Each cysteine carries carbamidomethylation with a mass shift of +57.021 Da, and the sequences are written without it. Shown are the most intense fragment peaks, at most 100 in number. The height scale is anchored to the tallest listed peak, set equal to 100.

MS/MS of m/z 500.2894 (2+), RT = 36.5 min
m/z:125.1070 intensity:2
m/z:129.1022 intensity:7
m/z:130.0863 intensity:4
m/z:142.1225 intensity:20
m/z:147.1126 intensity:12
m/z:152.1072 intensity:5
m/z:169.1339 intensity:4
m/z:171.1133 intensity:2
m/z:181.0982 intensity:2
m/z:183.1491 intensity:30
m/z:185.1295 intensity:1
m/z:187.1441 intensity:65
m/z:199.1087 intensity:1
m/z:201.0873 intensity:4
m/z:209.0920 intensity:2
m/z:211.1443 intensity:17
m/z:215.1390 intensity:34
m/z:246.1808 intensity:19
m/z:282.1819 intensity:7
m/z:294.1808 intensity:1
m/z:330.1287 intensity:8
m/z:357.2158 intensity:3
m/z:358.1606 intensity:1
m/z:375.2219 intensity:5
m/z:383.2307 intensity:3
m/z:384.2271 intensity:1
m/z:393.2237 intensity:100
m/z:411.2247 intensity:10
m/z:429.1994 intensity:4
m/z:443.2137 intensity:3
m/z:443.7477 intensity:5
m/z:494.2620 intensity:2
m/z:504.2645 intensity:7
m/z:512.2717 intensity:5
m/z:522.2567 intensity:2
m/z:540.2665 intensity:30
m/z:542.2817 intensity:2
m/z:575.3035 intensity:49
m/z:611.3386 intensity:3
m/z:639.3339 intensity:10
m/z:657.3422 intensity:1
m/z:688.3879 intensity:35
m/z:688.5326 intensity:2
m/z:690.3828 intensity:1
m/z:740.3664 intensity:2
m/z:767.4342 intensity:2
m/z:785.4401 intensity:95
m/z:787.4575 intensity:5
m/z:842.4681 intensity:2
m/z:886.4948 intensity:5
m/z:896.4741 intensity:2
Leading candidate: ITPLAEEVK
Match probability: 0.99
Mods: none
Molecular formula: C45H78N10O15
Share of listed intensity explained: 90%
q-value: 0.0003
Protein match: Apolipoprotein A-I (LOC127362115, A0A8P4GDQ8)
Protein positions: 238-246
Species: Dicentrarchus labrax
Neutral mass: 998.564 Da
Fragment ions: y1-H2O (129.1022), y1-NH3 (130.0863), y1 (147.1126), internal-TP-CO (171.1133), internal-TP-H2O (181.0982), internal-PL-CO (183.1491), internal-LA (185.1295), a2 (187.1441), internal-TP (199.1087), internal-AE (201.0873), internal-PL (211.1443), b2 (215.1390), y2 (246.1808), internal-PLA (282.1819), b3-H2O (294.1808), internal-AEE (330.1287), y3-H2O (357.2158), internal-EEV (358.1606), y3 (375.2219), internal-TPLA (383.2307), y7++ (393.2237), internal-PLAE (411.2247), internal-AEEV (429.1994), internal-LAEE (443.2137), y8++ (443.7477), y4 (504.2645), internal-PLAEE (540.2665), y5 (575.3035), internal-PLAEEV (639.3339), y6 (688.3879), y7-H2O (767.4342), y7 (785.4401), y8 (886.4948)

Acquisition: The origin of the sample is Dicentrarchus labrax. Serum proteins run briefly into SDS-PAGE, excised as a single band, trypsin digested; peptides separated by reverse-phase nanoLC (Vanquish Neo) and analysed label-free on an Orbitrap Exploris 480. Sample details: material: blood serum. The peptides come from proteins digested with trypsin. Instrument for these spectra: Orbitrap Exploris 480.